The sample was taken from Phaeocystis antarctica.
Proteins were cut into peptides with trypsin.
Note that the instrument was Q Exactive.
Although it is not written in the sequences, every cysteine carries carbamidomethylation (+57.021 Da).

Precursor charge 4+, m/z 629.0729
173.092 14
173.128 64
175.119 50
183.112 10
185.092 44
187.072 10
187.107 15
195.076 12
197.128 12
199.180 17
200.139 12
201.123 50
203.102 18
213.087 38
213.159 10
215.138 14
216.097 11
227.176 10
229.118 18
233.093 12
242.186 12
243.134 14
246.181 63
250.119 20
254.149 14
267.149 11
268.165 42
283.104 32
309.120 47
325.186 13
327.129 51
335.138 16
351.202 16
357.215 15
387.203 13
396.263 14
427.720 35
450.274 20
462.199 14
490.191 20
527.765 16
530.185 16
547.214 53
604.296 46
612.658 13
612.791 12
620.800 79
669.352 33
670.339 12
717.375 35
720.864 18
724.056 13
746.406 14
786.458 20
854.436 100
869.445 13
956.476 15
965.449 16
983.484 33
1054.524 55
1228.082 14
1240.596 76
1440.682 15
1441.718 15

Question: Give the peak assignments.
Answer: y2 +VK = 246.18; y5 +NDE = 604.30; y6 +L = 717.38; y7 +H = 854.44; y7++ = 427.72; y8 +E = 983.48; y9 +A = 1054.52; y9++ = 527.77; y10 +W = 1240.60; y10++ = 620.80; y11++ +V = 670.34; y12++ +T = 720.86; y16+++ = 612.66; y18+++ +GL = 669.35; y3-H2O = 357.22; b2-H2O = 213.09; b3-H2O = 327.13; b4-H2O = 490.19; b5-H2O = 547.21; b9-H2O = 956.48; a2 = 203.10; int VT-CO = 173.13; int VT-H2O = 183.11; int VT = 201.12; int TN = 216.10; int EV = 229.12; int LK = 242.19; int PAV = 268.17; int TVW = 387.20; int GLKP = 396.26

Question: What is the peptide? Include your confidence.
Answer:
1) ETNYGLKPAVTVWAEHLNDEVK (near certain)

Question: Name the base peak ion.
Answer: Ion y7 is the peak at m/z 854.436: the last 7 residues (HLNDEVK), charge 1+.